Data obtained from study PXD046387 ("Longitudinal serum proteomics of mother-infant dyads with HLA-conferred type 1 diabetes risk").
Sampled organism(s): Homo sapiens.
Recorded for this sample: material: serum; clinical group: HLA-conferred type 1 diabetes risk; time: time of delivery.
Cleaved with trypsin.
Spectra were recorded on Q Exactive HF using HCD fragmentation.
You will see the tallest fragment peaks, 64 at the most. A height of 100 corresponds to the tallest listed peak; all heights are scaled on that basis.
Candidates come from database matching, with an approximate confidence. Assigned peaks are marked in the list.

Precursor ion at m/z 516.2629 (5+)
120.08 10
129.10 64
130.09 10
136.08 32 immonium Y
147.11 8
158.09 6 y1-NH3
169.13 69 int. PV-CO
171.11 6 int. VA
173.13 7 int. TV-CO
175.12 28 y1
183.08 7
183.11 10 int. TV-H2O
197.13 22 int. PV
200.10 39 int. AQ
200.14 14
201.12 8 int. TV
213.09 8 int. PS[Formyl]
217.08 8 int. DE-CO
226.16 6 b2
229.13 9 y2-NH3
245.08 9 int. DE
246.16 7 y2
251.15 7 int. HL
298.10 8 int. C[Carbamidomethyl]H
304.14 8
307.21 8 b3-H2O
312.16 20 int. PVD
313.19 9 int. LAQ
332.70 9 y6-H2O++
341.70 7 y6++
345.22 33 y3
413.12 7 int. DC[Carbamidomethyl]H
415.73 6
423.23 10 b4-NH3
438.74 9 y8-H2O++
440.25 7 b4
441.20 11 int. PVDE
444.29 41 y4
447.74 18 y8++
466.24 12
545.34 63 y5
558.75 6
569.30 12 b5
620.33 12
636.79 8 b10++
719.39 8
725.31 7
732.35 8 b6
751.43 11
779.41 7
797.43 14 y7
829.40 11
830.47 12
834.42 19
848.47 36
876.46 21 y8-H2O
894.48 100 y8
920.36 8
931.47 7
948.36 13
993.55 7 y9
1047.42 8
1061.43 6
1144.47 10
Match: KPVDEYKDC[Carbamidomethyl]HLAQVPS[Formyl]HTVVAR
Assignment confidence: good
Modified residues: carbamidomethylation on C9 and formylation on S16
Elemental formula: C112H177N33O35S
Calculated monoisotopic mass: 2576.2806 Da
Explained intensity: 69%
Backbone bonds with an ion: 14 of 21
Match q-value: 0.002
Protein match: Serotransferrin (TF, P02787)
Organism: Homo sapiens
Neutral mass: 2576.278 Da
Order not fixed by the main ion series: K1-P2, V3-D4, K7-H10, L11-Q13